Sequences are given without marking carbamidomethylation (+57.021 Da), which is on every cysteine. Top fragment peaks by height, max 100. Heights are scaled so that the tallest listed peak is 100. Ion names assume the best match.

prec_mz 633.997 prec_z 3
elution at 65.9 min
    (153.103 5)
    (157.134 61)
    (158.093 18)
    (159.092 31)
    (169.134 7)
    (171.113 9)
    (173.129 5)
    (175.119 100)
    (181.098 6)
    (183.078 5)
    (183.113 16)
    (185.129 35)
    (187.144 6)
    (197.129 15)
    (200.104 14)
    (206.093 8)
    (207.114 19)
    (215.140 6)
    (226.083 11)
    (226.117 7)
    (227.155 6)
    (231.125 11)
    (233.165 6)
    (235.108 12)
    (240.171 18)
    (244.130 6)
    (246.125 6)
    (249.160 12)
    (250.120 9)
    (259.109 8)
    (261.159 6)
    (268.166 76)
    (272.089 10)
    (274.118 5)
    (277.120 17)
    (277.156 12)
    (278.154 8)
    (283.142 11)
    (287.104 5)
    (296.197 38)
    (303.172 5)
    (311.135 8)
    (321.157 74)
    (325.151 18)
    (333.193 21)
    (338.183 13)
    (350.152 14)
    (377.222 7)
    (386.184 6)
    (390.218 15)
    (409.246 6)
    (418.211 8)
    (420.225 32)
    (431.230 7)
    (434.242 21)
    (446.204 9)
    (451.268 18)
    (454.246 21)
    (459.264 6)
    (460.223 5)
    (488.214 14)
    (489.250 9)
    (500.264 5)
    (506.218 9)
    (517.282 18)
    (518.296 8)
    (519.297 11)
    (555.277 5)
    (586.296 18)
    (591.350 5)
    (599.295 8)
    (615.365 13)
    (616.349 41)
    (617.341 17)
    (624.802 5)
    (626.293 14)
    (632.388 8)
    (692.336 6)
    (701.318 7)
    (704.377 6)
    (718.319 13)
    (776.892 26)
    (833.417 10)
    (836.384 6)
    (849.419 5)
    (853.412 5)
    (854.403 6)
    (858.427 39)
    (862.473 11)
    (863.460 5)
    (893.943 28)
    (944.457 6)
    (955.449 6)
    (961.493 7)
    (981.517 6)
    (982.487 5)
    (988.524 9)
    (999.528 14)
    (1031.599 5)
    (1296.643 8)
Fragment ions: y2 +WK 333.193, y3 +S 420.225, y4 +V 519.297, y7 +TEL 862.473, y8 +H 999.528, y8++ 500.264, y14++ 776.892, y15++ +Y 858.427, y16++ +A 893.943, b2 +IA 185.129, y8-H2O 981.517, y15-H2O++ 849.419, b12-NH3++ 626.293, a2 157.134, int. GD[Dehydrated]GV 311.135, imm(W) 159.092
Peptide call: IAYGD[Dehydrated]GVDKHTELVSWK 0.45 or IAYGDGVD[Dehydrated]KHTELVSWK 0.40
Observed mass: 1898.969 Da

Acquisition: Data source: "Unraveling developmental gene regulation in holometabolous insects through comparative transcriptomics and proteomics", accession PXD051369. This sample is of Bombyx mori origin. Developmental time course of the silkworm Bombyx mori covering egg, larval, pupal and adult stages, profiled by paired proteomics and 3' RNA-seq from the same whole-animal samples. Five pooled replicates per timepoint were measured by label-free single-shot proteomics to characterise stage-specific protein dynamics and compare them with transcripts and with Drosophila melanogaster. Recorded for this sample: material: whole animal; time: pupa, day 3 post-pupation; stage: pupa. Protease for the digest: trypsin. The mass spectrometer used was Orbitrap Exploris 480, with HCD as the fragmentation method.